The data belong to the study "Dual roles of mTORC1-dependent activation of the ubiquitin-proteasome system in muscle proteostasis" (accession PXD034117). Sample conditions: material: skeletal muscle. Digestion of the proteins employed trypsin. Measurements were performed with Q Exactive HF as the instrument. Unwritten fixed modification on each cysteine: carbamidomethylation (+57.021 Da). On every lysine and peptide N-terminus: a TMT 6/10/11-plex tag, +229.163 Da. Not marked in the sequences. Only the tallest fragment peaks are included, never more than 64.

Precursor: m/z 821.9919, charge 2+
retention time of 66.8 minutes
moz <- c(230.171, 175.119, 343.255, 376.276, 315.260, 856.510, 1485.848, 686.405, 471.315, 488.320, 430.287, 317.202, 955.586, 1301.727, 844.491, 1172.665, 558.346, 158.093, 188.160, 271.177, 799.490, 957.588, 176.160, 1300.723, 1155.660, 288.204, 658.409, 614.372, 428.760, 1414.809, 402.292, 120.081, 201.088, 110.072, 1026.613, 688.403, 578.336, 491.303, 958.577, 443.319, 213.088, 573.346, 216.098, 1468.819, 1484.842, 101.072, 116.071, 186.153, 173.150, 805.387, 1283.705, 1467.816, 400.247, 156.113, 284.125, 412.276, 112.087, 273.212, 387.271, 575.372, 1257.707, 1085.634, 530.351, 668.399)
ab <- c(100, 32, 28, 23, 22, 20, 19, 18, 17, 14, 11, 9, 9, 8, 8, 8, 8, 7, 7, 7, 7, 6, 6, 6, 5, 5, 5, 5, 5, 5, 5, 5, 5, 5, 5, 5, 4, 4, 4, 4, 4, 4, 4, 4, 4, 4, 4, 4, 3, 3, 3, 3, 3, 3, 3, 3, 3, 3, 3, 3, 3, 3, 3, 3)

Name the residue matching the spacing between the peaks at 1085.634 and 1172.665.
The separation is 87.031, consistent with serine (S) at residue mass 87.032.

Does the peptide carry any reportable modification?
No, there is none to report.

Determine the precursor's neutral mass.
The calculation (m/z − 1.00728) × 2 returns 1641.969 Da.

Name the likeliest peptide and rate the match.
LQSQLGVAETVLR
Match probability: 99%

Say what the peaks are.
101.072 is imm(Q), 112.087 is imm(R-NH3), 158.093 is y1-NH3+, 175.119 is y1+, 201.088 is internal-AE, 216.098 is internal-QS, 230.171 is whole tag, 271.177 is y2-NH3+, 288.204 is y2+, 315.260 is a1+, 343.255 is b1+, 387.271 is y3+, 443.319 is a2+, 471.315 is b2+, 488.320 is y4+, 530.351 is a3+, 558.346 is b3+, 658.409 is a4+, 668.399 is b4-H2O+, 686.405 is b4+, 688.403 is y6+, 799.490 is b5+, 844.491 is y8+, 856.510 is b6+, 955.586 is b7+, 1026.613 is b8+, 1085.634 is y10+, 1155.660 is b9+, 1172.665 is y11+, 1283.705 is y12-NH3+, 1300.723 is y12+, 1301.727 is y12+ isotope

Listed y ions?
y1, y2, y3, y4, y6, y8, y10, y11 and y12.

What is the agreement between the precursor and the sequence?
Calculated m/z: 821.9881; error: +4.6 ppm.

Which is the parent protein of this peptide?
FYVE and coiled-coil domain-containing protein 1 (Fyco1, Q8VDC1), residues 768 to 780.

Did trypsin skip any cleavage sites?
Count: 0.